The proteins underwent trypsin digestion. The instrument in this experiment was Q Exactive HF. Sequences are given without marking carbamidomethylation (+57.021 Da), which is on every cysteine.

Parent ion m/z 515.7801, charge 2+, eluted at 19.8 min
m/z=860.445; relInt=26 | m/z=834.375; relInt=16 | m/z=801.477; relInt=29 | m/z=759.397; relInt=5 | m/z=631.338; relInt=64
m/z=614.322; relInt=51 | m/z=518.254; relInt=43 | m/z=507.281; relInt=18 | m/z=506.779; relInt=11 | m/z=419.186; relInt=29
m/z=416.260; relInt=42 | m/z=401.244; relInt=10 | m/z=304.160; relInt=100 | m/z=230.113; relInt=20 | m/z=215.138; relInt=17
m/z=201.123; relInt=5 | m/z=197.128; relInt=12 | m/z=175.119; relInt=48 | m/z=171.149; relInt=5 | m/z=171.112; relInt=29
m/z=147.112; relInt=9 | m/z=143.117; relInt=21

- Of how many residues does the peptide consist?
  It has 9 residues.

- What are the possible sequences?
  VATQLVDER 99%

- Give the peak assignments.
  143.117	a2
171.112	b2
175.119	y1
230.113	internal TQ
304.160	y2
419.186	y3
518.254	y4
631.338	y5
759.397	y6
860.445	y7

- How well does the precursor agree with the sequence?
  The deviation from the calculated m/z of 515.7800 is +0.2 ppm.

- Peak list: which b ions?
  b2.

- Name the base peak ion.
  The identity of the m/z 304.160 peak is y2: the last 2 residues (ER), charge 1+.

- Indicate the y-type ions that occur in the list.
  y1, y2, y3, y4, y5, y6 and y7.